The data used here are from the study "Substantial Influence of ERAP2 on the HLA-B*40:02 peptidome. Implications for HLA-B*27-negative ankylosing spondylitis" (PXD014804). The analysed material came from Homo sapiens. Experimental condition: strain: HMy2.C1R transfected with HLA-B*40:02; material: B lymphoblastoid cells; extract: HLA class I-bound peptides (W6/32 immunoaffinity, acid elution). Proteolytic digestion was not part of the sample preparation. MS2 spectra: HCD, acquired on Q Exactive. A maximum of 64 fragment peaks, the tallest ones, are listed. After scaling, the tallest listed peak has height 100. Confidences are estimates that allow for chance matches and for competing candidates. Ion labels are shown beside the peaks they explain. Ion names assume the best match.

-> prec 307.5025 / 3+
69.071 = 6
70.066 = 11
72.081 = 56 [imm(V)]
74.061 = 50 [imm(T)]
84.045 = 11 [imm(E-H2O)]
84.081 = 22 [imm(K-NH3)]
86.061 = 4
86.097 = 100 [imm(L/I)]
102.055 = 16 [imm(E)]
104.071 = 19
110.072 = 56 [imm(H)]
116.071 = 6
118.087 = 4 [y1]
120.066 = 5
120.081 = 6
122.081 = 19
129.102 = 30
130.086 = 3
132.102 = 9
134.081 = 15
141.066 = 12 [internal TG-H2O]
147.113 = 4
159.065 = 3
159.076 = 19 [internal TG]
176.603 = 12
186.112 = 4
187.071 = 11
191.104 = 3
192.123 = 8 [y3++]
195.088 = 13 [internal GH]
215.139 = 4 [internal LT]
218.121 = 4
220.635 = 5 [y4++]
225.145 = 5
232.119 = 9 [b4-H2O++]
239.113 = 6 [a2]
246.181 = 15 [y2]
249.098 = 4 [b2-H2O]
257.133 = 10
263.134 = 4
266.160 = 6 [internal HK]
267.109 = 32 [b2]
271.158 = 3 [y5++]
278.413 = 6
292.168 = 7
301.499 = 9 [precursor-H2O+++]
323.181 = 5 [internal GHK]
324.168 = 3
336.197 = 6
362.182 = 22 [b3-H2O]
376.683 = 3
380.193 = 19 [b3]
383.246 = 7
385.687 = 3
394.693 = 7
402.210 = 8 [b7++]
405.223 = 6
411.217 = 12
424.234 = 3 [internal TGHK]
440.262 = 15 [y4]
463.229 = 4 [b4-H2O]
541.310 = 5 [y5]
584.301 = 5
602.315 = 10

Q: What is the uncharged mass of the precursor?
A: Result 919.486 Da; calc: (m/z − 1.00728) × 3.

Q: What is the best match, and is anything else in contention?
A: HELTGHKV, probability 99%

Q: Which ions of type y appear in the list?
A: y1, y2, y3, y4 and y5.